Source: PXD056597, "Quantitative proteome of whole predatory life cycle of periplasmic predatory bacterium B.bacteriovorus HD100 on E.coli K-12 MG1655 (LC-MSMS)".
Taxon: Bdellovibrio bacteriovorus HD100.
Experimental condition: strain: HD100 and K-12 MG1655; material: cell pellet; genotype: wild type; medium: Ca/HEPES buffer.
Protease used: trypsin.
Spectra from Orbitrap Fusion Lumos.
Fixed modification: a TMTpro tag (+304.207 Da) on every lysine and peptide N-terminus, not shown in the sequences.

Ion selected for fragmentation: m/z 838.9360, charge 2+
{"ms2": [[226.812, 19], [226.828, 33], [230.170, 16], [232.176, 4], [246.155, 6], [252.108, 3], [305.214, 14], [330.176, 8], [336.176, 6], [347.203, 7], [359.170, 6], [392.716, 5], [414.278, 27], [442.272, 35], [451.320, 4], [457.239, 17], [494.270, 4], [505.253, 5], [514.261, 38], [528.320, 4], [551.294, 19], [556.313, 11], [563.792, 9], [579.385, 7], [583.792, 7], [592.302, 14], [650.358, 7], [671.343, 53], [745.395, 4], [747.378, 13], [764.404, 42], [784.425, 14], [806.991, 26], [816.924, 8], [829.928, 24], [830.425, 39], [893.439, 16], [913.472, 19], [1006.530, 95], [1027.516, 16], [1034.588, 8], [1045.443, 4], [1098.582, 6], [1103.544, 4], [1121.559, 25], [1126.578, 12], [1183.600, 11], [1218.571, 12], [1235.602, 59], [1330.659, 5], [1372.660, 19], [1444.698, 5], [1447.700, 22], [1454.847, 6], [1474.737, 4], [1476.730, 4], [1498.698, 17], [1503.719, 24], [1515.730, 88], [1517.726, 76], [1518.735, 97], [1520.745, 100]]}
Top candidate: HNDLENVGFTAR
Confidence: firm
Mods: only the fixed ones; Precursor error: -1.7 ppm; Explained intensity: 52%; Bond coverage: 10 of 11; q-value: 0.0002; Precursor neutral mass: 1675.857 Da; Stretches of unproven order: A11-R12
Matched peaks: y(2) (246.155), y(3) (347.203), y(4) (494.270), y(5) (551.294), y(6) (650.358), y(7) (764.404), y(8) (893.439), y(9) (1006.530), y(10) (1121.559), y(11) (1235.602), b(1) (442.272), b(2) (556.313), b(3) (671.343), b(4) (784.425), b(5) (913.472), b(6) (1027.516), b(6) 2+ (514.261), b(7) (1126.578), b(7) 2+ (563.792), b(8) (1183.600), b(8) 2+ (592.302), b(9) (1330.659), y(3)-NH3 (330.176), y(7)-NH3 (747.378), y(10)-H2O (1103.544), y(11)-NH3 (1218.571), b(6)-H2O 2+ (505.253), b(8)-NH3 2+ (583.792), a(1) (414.278), a(2) (528.320), a(7) (1098.582), precursor-H2O 2+ (829.928), precursor-NH3 2+ (830.425), whole tag (305.214)